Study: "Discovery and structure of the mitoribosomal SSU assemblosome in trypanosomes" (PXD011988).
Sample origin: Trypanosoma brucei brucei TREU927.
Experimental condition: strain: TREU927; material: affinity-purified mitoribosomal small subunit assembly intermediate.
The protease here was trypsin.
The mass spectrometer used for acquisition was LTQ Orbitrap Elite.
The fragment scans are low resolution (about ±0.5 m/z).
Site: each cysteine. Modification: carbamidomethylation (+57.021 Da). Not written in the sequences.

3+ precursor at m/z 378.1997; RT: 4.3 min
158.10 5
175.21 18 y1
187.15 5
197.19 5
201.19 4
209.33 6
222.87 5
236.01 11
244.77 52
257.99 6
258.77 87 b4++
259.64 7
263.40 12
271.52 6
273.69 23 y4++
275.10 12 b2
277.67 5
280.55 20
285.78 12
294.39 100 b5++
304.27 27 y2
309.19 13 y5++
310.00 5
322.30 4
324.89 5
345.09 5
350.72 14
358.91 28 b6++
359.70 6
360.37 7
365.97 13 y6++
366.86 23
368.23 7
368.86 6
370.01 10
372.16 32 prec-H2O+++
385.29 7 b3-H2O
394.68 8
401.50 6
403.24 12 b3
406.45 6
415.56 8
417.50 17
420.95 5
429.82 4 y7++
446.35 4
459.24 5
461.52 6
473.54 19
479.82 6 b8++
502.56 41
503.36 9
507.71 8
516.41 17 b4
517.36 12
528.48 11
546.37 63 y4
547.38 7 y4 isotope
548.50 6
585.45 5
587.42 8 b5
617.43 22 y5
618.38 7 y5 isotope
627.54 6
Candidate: HHQLAEIER [99%]
Theoretical neutral mass: 1131.5785 Da
Bonds covered: 7 of 8
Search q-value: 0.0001
Protein's organism: Trypanosoma brucei